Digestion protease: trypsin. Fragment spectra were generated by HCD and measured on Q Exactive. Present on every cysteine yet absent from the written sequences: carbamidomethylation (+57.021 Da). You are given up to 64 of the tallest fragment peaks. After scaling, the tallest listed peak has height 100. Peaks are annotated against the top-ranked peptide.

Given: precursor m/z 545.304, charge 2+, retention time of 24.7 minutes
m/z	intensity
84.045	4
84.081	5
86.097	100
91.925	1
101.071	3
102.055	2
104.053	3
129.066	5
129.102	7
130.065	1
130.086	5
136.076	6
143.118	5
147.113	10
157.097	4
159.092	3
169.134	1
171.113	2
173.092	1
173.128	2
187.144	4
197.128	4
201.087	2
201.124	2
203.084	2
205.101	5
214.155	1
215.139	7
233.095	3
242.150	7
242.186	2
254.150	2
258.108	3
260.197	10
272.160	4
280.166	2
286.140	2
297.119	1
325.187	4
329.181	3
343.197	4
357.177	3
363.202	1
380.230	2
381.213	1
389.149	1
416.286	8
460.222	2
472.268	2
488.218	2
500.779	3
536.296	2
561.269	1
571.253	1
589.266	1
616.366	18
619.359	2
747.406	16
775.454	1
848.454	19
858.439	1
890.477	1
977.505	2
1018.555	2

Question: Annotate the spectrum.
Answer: 147.11 = y1 +K; 260.20 = y2 +L; 416.29 = y4 +GV; 616.37 = y6 +AE; 747.41 = y7 +M; 848.45 = y8 +T; 1018.56 = y10 +GL; 129.07 = b2 +AG; 242.15 = b3 +L; 343.20 = b4 +T; 129.10 = y1-H2O; 130.09 = y1-NH3; 242.19 = y2-H2O; 472.27 = y9-H2O^2+; 500.78 = y10-H2O^2+; 325.19 = b4-H2O; 101.07 = a2; 214.16 = a3; 536.30 = prec-H2O^2+; 143.12 = GL-CO internal; 157.10 = GV internal; 171.11 = GL internal; 173.09 = AE-CO internal; 187.14 = LT-CO internal; 197.13 = LT-H2O internal; 201.09 = AE internal; 203.08 = MA internal; 205.10 = TM-CO internal; 215.14 = LT internal; 233.10 = TM internal; 254.15 = GLT-H2O internal; 258.11 = AEG internal; 272.16 = GLT internal; 286.14 = EGV internal; 357.18 = AEGV internal; 389.15 = MAEG internal; 84.05 = immonium E-H2O; 84.08 = immonium K-NH3; 86.10 = immonium L/I; 102.06 = immonium E; 104.05 = immonium M

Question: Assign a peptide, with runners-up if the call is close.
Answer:
#1 AGLTMAEGVLK, confident

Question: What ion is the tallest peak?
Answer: At m/z 86.097: immonium L/I, corresponding to the immonium ion of leucine or isoleucine.

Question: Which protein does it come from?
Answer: Uracil phosphoribosyltransferase (upp, B5Y8G7, Coprothermobacter proteolyticus), residues 77 to 87.

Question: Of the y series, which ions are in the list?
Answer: y1, y2, y4, y6, y7, y8 and y10.